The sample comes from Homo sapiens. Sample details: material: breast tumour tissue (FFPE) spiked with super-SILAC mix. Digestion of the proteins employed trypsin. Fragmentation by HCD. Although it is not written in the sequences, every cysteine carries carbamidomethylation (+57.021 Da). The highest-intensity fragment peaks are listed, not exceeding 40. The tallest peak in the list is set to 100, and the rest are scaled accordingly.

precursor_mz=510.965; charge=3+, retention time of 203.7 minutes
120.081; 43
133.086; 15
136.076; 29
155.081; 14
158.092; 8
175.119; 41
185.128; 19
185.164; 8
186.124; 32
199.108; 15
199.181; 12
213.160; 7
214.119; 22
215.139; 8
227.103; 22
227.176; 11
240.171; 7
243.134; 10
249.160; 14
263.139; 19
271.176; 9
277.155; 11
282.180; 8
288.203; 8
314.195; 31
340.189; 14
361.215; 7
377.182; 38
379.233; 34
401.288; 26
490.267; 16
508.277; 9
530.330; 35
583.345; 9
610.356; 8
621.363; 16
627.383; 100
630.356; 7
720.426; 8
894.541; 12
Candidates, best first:
#1 NVYLFPGIPELLR (prob. 99%)
Modified residues: none
Formula: C74H115N17O18
Protein match: FAD synthase (FLAD1, Q8NFF5)
Protein's organism: Homo sapiens
Observed mass: 1529.873 Da
Order not fixed by the main ion series: N1-V2, P6-I8
Labelled peaks:
120.081; 43 (immonium F)
133.086; 15 (unknown)
136.076; 29 (immonium Y)
155.081; 14 (int PG)
158.092; 8 (y1-NH3)
175.119; 41 (y1)
185.128; 19 (unknown)
185.164; 8 (unknown)
186.124; 32 (a2)
199.108; 15 (int PE-CO)
199.181; 12 (int LL-CO)
213.160; 7 (unknown)
214.119; 22 (b2)
215.139; 8 (int EL-CO)
227.103; 22 (int PE)
227.176; 11 (int LL)
240.171; 7 (unknown)
243.134; 10 (int EL)
249.160; 14 (int YL-CO)
263.139; 19 (int VY)
271.176; 9 (y2-NH3)
277.155; 11 (int YL)
282.180; 8 (unknown)
288.203; 8 (y2)
314.195; 31 (y5 2+)
340.189; 14 (int IPE)
361.215; 7 (unknown)
377.182; 38 (b3)
379.233; 34 (unknown)
401.288; 26 (y3)
490.267; 16 (b4)
508.277; 9 (unknown)
530.330; 35 (y4)
583.345; 9 (unknown)
610.356; 8 (y5-NH3)
621.363; 16 (unknown)
627.383; 100 (y5)
630.356; 7 (unknown)
720.426; 8 (unknown)
894.541; 12 (y8)